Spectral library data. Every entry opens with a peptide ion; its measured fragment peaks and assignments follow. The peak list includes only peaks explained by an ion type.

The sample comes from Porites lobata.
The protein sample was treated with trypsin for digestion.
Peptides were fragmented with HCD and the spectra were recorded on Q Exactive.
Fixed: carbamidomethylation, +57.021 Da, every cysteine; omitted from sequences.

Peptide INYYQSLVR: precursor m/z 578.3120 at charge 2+
86.097 100 (L/I immonium) / 228.134 41 (b2) / 928.488 39 (y7) / 765.425 31 (y6) / 602.362 26 (y5) / 136.076 20 (Y immonium) / 1042.532 14 (y8) / 211.108 13 (b2-17)
474.303 13 (y4) / 175.119 13 (y1) / 183.113 10 (internal SL-18) / 250.118 10 (internal NY-28) / 200.139 6 (a2) / 391.197 6 (b3) / 201.123 5 (internal SL) / 299.139 5 (internal YY-28)
185.165 4 (internal LV-28) / 274.187 4 (y2) / 101.071 4 (Q immonium) / 585.333 4 (y5-17) / 584.351 3 (y5-18) / 173.129 3 (internal SL-28) / 387.270 3 (y3) / 84.045 3 (Q-17 immonium)
87.056 3 (N immonium) / 278.114 2 (internal NY) / 1025.503 2 (y8-17) / 327.134 2 (internal YY) / 374.172 2 (b3-17) / 213.160 2 (internal LV)
Probability: 0.99

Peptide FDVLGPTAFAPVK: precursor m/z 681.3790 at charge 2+
887.498 100 (y9) / 263.103 92 (b2) / 362.171 70 (b3) / 120.081 55 (F immonium) / 830.476 47 (y8) / 343.234 45 (y3) / 1000.581 40 (y10) / 235.108 20 (a2)
414.271 20 (y4) / 197.128 19 (internal PV) / 185.165 18 (internal VL-28) / 229.155 17 (y2-17) / 147.113 14 (y1) / 334.176 14 (a3) / 169.134 12 (internal PV-28) / 129.102 11 (y1-18)
561.341 9 (y5) / 415.742 9 (y8^2) / 213.160 9 (internal VL) / 215.102 8 (internal DV) / 632.377 8 (y6) / 1099.655 7 (y11) / 187.108 6 (internal DV-28) / 316.166 6 (internal FAP)
169.097 5 (internal AP) / 171.113 5 (internal LG) / 130.086 5 (y1-17) / 143.118 5 (internal LG-28)
Probability: 0.99

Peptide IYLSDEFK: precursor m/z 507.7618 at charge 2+
86.097 100 (L/I immonium) / 249.160 48 (a2) / 136.076 46 (Y immonium) / 738.366 29 (y6) / 277.154 16 (b2) / 625.282 12 (y5) / 294.181 12 (y2) / 901.430 10 (y7)
120.081 10 (F immonium) / 129.102 9 (y1-18) / 147.113 5 (y1) / 332.109 4 (internal SDE) / 405.213 4 (y3-18) / 277.119 3 (internal EF) / 84.081 3 (K-17 immonium) / 423.223 3 (y3)
538.249 3 (y4) / 445.193 3 (internal LSDE) / 130.086 2 (y1-17) / 608.262 2 (y5-17) / 102.055 2 (E immonium) / 720.356 2 (y6-18) / 245.076 2 (internal DE) / 276.171 2 (y2-18)
201.123 2 (internal LS) / 316.150 1 (internal LSD) / 479.178 1 (internal SDEF) / 203.066 1 (internal SD) / 392.145 1 (internal DEF) / 84.045 1 (E-18 immonium)
Probability: 0.99

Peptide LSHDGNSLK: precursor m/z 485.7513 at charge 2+
385.693 100 (y7^2) / 147.113 70 (y1) / 86.097 64 (L/I immonium) / 429.209 51 (y8^2) / 130.086 48 (y1-17) / 129.102 45 (y1-18) / 110.072 41 (H immonium) / 84.081 35 (K-17 immonium)
633.320 33 (y6) / 173.128 22 (a2) / 201.123 15 (b2) / 420.204 12 (y8-18^2) / 476.746 11 (precursor-18^2) / 225.098 10 (internal SH) / 770.382 10 (y7) / 711.305 10 (b7)
518.293 10 (y5) / 260.197 9 (y2) / 183.113 8 (b2-18) / 253.093 4 (internal HD) / 693.298 4 (b7-18) / 320.171 3 (b3-18)
Probability: 0.99